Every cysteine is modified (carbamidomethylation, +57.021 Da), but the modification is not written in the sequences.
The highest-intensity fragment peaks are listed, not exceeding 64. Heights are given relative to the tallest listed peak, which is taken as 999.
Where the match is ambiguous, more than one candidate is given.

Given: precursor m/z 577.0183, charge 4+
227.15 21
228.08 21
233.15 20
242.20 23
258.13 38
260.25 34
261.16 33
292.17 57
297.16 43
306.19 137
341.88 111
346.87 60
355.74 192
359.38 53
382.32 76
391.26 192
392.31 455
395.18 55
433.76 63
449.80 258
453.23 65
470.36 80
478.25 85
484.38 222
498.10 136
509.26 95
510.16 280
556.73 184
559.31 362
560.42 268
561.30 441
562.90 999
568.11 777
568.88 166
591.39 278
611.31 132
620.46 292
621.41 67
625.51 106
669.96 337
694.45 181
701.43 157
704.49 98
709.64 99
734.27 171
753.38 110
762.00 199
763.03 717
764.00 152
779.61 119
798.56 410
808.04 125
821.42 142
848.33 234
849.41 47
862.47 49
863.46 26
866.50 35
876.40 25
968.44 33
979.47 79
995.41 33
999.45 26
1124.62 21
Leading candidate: (ac)-HM(ox)FHVAWVDPEDPYKGYR, probability 75%
Neutral mass: 2304.044 Da
Ion assignments:
227.15 21 unknown
228.08 21 unknown
233.15 20 unknown
242.20 23 unknown
258.13 38 unknown
260.25 34 unknown
261.16 33 unknown
292.17 57 unknown
297.16 43 unknown
306.19 137 b4(2+)
341.88 111 unknown
346.87 60 unknown
355.74 192 b5(2+)
359.38 53 unknown
382.32 76 unknown
391.26 192 b6(2+)
392.31 455 y6(2+)
395.18 55 y3
433.76 63 unknown
449.80 258 y7(2+)
453.23 65 unknown
470.36 80 unknown
478.25 85 unknown
484.38 222 b7(2+)
498.10 136 unknown
509.26 95 y12(3+)
510.16 280 unknown
556.73 184 unknown
559.31 362 unknown
560.42 268 unknown
561.30 441 unknown
562.90 999 y9(2+)
568.11 777 unknown
568.88 166 unknown
591.39 278 b9(2+)
611.31 132 unknown
620.46 292 y10(2+)
621.41 67 unknown
625.51 106 unknown
669.96 337 y11(2+)
694.45 181 unknown
701.43 157 unknown
704.49 98 b11(2+)
709.64 99 y17(3+)
734.27 171 unknown
753.38 110 unknown
762.00 199 b12(2+)
763.03 717 y12(2+)
764.00 152 unknown
779.61 119 unknown
798.56 410 y13(2+)
808.04 125 unknown
821.42 142 unknown
848.33 234 y14(2+)
849.41 47 unknown
862.47 49 unknown
863.46 26 unknown
866.50 35 unknown
876.40 25 unknown
968.44 33 unknown
979.47 79 unknown
995.41 33 unknown
999.45 26 unknown
1124.62 21 y9

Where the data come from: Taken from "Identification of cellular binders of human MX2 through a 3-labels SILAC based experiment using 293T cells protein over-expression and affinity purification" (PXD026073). The sample was obtained from Homo sapiens. The protease here was trypsin. Spectrometer: LTQ Orbitrap Velos. Fragment tolerance: 0.5 m/z.